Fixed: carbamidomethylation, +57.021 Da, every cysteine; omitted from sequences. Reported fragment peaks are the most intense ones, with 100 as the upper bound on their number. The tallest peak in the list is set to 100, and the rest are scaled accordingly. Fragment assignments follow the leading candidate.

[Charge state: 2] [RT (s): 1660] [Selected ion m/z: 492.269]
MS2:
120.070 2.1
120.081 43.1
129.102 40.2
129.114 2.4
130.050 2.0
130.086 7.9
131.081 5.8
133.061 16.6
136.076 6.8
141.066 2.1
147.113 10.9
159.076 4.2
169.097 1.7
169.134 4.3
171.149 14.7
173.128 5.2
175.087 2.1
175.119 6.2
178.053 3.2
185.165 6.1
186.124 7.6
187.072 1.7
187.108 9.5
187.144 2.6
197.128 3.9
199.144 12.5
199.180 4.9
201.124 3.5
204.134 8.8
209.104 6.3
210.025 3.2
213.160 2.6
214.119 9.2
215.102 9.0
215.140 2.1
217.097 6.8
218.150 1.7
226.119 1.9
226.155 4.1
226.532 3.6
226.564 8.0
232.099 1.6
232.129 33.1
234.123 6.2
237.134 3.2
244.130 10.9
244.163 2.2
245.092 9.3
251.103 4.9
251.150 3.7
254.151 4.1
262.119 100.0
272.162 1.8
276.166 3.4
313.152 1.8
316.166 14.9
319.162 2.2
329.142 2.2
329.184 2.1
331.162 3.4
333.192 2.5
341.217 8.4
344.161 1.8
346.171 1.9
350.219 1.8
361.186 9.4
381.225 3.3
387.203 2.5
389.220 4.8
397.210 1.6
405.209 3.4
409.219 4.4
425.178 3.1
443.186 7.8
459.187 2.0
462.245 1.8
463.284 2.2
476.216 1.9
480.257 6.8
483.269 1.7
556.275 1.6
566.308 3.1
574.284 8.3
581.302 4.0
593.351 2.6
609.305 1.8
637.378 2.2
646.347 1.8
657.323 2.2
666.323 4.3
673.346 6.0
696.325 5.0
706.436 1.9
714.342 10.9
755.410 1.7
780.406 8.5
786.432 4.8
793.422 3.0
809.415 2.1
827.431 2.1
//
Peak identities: {"147.113": "y1", "204.134": "y2", "319.162": "y3", "827.431": "y7", "566.308": "b4", "333.192": "b5(2+)", "780.406": "b6", "129.102": "y1-18", "130.086": "y1-17", "186.124": "y2-18", "187.108": "y2-17", "809.415": "y7-18", "405.209": "y7-18(2+)", "129.114": "a1", "483.269": "precursor-18(2+)", "120.081": "F immonium", "136.076": "Y immonium"}
What it could be:
  RYVFVDGK [secure, 98%]
Elemental formula: C46H70N12O12 | Explained intensity: 25% | Cleavages seen: 5 of 7 | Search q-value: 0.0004 | Observed mass: 982.523 Da | Order not fixed by the main ion series: Y2-F4

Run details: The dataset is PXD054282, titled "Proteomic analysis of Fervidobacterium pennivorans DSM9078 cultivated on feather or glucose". The sample material stems from Fervidobacterium pennivorans DSM 9078. Proteins were extracted by bead-beating, briefly run into SDS-PAGE as a single band, alkylated and digested with trypsin. Peptides were analysed on an Orbitrap Exploris 480 in data-dependent mode and quantified by spectral counting. Sample conditions: strain: DSM 9078; genome: CP003260. The digestion used trypsin. Acquisition was done on Orbitrap Exploris 480.